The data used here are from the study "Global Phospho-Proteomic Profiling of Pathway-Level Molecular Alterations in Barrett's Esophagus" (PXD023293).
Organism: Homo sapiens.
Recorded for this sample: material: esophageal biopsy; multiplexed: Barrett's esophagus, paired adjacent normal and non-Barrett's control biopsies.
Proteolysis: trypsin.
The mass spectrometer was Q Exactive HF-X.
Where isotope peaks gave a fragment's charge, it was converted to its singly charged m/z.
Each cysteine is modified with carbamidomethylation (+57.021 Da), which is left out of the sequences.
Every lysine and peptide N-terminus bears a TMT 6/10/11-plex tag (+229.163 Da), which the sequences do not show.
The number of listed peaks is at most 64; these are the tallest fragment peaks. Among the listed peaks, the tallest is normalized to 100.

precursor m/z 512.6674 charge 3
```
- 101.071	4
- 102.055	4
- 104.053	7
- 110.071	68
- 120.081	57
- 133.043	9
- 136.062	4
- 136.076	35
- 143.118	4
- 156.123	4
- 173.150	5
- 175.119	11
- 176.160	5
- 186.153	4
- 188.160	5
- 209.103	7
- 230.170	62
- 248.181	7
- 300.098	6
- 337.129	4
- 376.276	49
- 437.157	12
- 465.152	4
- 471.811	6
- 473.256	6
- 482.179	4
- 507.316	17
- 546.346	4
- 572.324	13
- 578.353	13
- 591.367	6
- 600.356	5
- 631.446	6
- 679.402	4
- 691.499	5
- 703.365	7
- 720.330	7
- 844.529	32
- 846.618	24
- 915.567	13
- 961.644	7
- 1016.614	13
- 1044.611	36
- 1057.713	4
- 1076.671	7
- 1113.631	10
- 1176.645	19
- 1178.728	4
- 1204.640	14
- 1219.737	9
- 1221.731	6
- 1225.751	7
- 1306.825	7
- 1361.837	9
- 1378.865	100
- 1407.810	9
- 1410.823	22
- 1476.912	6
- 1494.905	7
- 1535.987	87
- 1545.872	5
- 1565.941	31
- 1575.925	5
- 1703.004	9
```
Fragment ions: imm(F) (120.081); whole tag (230.170); y1 (376.276); b5^2 (471.811); prec (1535.987)
Ranked matches:
* GIKANAFK 70%
* QRKAAFK 20%
More than one peptide fits the precursor and some of the fragments.
Neutral mass: 1534.980 Da